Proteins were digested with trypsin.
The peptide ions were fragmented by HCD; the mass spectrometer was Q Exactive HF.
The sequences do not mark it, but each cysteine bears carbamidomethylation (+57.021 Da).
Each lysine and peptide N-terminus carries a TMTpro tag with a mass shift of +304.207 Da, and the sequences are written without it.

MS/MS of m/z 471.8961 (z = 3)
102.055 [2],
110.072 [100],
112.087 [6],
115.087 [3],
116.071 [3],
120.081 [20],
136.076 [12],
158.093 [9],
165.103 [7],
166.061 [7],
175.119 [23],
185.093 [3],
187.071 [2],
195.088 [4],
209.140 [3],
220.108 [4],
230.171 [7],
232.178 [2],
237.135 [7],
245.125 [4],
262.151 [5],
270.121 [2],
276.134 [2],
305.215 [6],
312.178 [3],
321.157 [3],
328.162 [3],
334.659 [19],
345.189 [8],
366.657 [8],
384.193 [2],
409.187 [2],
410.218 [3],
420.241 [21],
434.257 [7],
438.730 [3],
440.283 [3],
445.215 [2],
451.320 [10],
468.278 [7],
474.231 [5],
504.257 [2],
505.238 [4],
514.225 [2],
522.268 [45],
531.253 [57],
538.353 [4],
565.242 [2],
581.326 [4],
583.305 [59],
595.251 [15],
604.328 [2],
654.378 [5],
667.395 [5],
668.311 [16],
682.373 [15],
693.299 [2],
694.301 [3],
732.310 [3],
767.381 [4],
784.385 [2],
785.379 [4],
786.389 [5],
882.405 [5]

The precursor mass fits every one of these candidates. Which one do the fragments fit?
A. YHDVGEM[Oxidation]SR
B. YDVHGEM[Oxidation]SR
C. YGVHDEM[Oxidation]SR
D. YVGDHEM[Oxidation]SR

Result: B, YDVHGEM[Oxidation]SR. Matches among the b and y ions: 7 for A, 11 for B, 5 for C and 5 for D.

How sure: confident
Fragment matches:
- imm(E), 102.06
- imm(H), 110.07
- imm(R-NH3), 112.09
- imm(Y), 136.08
- y1-NH3, 158.09
- y1, 175.12
- internal-GE, 187.07
- internal-HG, 195.09
- internal-VH-CO, 209.14
- internal-VH, 237.14
- y2-NH3, 245.13
- y2, 262.15
- cleaved tag, 305.22
- y6-CH4SO++, 334.66
- y3-CH4SO, 345.19
- y6++, 366.66
- y3, 409.19
- b4++, 410.22
- b5++, 438.73
- a1, 440.28
- b1, 468.28
- y4-CH4SO, 474.23
- y5-CH4SO, 531.25
- b2, 583.31
- y5, 595.25
- a3, 654.38
- y6-CH4SO, 668.31
- b3, 682.37
- y6, 732.31
- y7-CH4SO, 767.38
- y8-CH4SO, 882.41